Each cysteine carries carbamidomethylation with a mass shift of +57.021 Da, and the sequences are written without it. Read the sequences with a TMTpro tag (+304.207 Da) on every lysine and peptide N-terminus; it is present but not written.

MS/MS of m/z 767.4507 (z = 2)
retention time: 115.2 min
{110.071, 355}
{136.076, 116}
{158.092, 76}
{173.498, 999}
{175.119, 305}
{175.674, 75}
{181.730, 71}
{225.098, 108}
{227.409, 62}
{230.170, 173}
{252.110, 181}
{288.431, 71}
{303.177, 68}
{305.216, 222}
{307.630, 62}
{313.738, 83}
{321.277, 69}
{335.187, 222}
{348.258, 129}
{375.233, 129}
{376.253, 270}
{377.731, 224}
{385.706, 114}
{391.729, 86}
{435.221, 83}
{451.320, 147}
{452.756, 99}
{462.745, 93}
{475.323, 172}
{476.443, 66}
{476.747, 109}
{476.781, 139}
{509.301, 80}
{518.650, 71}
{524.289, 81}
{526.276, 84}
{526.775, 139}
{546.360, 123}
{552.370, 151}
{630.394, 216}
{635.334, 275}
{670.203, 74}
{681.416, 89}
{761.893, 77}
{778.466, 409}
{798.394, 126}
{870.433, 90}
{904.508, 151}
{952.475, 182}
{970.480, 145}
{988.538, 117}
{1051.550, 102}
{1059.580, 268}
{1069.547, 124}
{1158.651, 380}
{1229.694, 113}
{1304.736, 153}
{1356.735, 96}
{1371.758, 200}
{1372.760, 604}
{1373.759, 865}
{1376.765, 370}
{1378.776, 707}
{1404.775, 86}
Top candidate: AVATQELTLQR (confident)
Chemical formula: C60[13C]7H117N17[15N]2O21 | Intensity explained: 21% | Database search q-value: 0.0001 | Source protein: Activator of 90 kDa heat shock protein ATPase homolog 2 (Ahsa2, Q8N9S3) | Residues: 169-179 | Species: Mus musculus | Measured neutral mass: 1532.887 Da
Fragment ions:
{110.071, 355} (?)
{136.076, 116} (?)
{158.092, 76} (y1-NH3+)
{173.498, 999} (?)
{175.119, 305} (y1+)
{175.674, 75} (?)
{181.730, 71} (?)
{225.098, 108} (?)
{227.409, 62} (?)
{230.170, 173} (?)
{252.110, 181} (?)
{288.431, 71} (?)
{303.177, 68} (y2+)
{305.216, 222} (cleaved tag)
{307.630, 62} (?)
{313.738, 83} (?)
{321.277, 69} (?)
{335.187, 222} (?)
{348.258, 129} (a1+)
{375.233, 129} (?)
{376.253, 270} (b1+)
{377.731, 224} (?)
{385.706, 114} (?)
{391.729, 86} (?)
{435.221, 83} (?)
{451.320, 147} (?)
{452.756, 99} (?)
{462.745, 93} (?)
{475.323, 172} (b2+)
{476.443, 66} (?)
{476.747, 109} (?)
{476.781, 139} (?)
{509.301, 80} (?)
{518.650, 71} (?)
{524.289, 81} (?)
{526.276, 84} (?)
{526.775, 139} (?)
{546.360, 123} (b3+)
{552.370, 151} (?)
{630.394, 216} (y5+)
{635.334, 275} (?)
{670.203, 74} (?)
{681.416, 89} (?)
{761.893, 77} (?)
{778.466, 409} (?)
{798.394, 126} (?)
{870.433, 90} (?)
{904.508, 151} (b6+)
{952.475, 182} (?)
{970.480, 145} (?)
{988.538, 117} (y8+)
{1051.550, 102} (?)
{1059.580, 268} (y9+)
{1069.547, 124} (?)
{1158.651, 380} (y10+)
{1229.694, 113} (?)
{1304.736, 153} (?)
{1356.735, 96} (?)
{1371.758, 200} (?)
{1372.760, 604} (?)
{1373.759, 865} (?)
{1376.765, 370} (?)
{1378.776, 707} (?)
{1404.775, 86} (?)

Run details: Species of origin: Mus musculus. Digestion of the proteins employed trypsin. Measured on Orbitrap Fusion (HCD).